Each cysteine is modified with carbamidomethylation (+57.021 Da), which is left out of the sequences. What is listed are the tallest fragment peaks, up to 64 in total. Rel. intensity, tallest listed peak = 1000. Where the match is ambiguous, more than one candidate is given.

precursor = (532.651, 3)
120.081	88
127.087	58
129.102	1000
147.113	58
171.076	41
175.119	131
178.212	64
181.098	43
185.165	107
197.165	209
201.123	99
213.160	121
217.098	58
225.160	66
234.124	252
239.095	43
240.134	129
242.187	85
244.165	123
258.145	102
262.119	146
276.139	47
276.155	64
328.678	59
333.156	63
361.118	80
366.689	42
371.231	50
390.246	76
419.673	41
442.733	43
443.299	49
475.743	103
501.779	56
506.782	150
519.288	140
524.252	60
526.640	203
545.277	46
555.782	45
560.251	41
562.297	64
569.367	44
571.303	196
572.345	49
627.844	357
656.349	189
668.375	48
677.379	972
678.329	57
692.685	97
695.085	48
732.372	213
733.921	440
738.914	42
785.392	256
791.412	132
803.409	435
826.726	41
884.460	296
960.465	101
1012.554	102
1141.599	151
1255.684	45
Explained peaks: no assignments
Best match: no confident match
Observed mass: 1594.931 Da

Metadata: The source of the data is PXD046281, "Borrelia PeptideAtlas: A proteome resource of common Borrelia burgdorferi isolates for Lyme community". The sample was taken from Borreliella burgdorferi. Sample details: run type: fraction series; strain: B31-5A4; extract: total proteome, high pH reversed-phase fractionation; fraction: fraction 11.